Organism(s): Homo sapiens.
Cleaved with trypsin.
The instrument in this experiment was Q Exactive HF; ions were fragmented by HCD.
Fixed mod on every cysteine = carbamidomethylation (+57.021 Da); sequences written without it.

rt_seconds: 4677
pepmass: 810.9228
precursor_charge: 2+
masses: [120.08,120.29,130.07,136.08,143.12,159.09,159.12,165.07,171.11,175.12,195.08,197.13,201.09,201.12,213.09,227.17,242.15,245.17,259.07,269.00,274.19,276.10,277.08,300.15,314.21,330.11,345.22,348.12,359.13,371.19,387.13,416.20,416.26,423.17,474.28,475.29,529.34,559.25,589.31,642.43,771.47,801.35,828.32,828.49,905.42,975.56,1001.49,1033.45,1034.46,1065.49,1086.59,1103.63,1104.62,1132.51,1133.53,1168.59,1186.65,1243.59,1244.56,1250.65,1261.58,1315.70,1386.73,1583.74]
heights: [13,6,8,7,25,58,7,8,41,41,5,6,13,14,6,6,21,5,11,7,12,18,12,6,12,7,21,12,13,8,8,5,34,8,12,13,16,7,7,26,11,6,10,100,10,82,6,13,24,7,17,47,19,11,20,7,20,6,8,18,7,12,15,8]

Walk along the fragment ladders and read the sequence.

The neutral mass calculated from the precursor m/z 810.9228 and charge 2+ is 1619.831 Da.

We read the y series from the C-terminus, starting from water plus a proton (19.018):
y1 175.12: +156.10 = R
y2 274.19: +99.07 = V
y3 345.22: +71.03 = A
y4 416.26: +71.04 = A
y5 529.34: +113.08 = L/I
y6 642.43: +113.09 = L/I
y7 771.47: +129.04 = E
y8 828.49: +57.02 = G
y9 975.56: +147.07 = F
y10 1103.63: +128.07 = Q
y11 1250.65: +147.02 = M(+15.99)
Delta (MH+ - last y): 370.19 = a gap, not read here

b ladder, starting at 1.007 for a proton, read from the N-terminus:
b2 171.11: +170.10 = tentatively A + V, or G + L/I, order unknown
b3 242.15: +71.04 = A
b4 371.19: +129.04 = E

That gives {170.10}AEM[Oxidation]QFGELLAAVR; these steps do not settle the rest. Mass does not tell L from I, so L stands for either.

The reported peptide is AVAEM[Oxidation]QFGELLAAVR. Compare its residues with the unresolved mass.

AV accounts for the 170.10 gap (calc. 170.106).
Calculated mass 1619.834 Da; observed 1619.831 Da.

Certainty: almost certain, 99%
Ions assigned: y(1) 175.12; y(2) 274.19; y(3) 345.22; y(4) 416.26; y(5) 529.34; y(6) 642.43; y(7) 771.47; y(8) 828.49; y(9) 975.56; y(10) 1103.63; y(11) 1250.65; b(2) 171.11; b(3) 242.15; b(4) 371.19; y(10)-NH3 1086.59; y(11)-CH4SO 1186.65; y(12)-CH4SO 1315.70; y(13)-CH4SO 1386.73; a(2) 143.12; int. AE 201.09; int. LL 227.17; int. EM[Oxidation]-H2O 259.07; int. M[Oxidation]Q 276.10; int. EM[Oxidation] 277.08; int. VAE 300.15; int. AEM[Oxidation]-H2O 330.11; int. AEM[Oxidation] 348.12; int. M[Oxidation]QF 423.17; Imm-F 120.08